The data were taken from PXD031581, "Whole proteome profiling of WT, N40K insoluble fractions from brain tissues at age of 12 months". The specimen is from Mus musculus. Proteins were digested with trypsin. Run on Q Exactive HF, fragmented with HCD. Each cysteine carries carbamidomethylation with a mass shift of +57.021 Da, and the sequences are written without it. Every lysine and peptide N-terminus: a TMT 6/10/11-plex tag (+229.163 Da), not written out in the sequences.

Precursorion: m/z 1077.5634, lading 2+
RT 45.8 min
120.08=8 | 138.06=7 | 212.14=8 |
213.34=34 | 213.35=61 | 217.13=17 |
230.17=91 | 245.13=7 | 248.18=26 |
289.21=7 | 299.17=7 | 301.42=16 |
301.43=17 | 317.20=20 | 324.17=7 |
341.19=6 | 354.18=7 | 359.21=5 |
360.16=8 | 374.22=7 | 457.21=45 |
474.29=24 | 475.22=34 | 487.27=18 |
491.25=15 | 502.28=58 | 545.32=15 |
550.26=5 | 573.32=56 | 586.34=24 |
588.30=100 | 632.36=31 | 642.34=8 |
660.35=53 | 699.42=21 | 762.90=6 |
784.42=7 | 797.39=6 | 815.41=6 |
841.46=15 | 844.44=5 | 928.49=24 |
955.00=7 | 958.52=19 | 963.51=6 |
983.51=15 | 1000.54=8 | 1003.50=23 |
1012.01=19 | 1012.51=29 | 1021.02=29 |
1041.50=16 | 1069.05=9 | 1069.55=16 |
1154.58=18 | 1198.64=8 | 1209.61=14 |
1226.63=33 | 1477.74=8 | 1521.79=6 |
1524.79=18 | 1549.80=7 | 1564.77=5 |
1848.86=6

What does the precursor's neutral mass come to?
The calculation (m/z − 1.00728) × 2 returns 2153.112 Da.

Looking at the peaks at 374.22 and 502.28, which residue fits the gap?
Between the peaks lies a gap of 128.06, matching glutamine (Q), for which the residue mass is 128.06.

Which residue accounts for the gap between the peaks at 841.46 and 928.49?
The separation is 87.03, consistent with serine (S) at residue mass 87.03.

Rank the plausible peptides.
SGQASPSRPESPRPPFDL
Probability correct: 99%

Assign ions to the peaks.
imm. F at 120.08, int(PF-CO) at 217.13, tag ion at 230.17, int(PF) at 245.13, a1+ at 289.21, b1+ at 317.20, int(PSR) at 341.19, int(PFD) at 360.16, b2+ at 374.22, int(PPFD) at 457.21, a3+ at 474.29, y4+ at 491.25, b3+ at 502.28, a4+ at 545.32, b4+ at 573.32, y5+ at 588.30, a5+ at 632.36, b5-H2O+ at 642.34, b5+ at 660.35, y7+ at 841.46, b7+ at 844.44, y8+ at 928.49, b8-NH3+ at 983.51, b8+ at 1000.54, b17-NH3++ at 1003.50, b17++ at 1012.01, b17++ M+1 at 1012.51, precursor-NH3++ at 1069.05, precursor-NH3++ M+1 at 1069.55, y10+ at 1154.58, a10+ at 1198.64, b10-NH3+ at 1209.61, b10+ at 1226.63, y13-NH3+ at 1477.74, b13-NH3+ at 1549.80, y14-NH3+ at 1564.77

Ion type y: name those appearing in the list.
y4, y5, y7, y8 and y10.

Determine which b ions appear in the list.
b1, b2, b3, b4, b5, b7, b8, b10 and b17.

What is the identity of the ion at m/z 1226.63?
At m/z 1226.63: b10+, corresponding to the first 10 residues (SGQASPSRPE), charge 1+.

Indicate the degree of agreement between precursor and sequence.
Theory gives m/z 1077.5607; the error is then +2.5 ppm.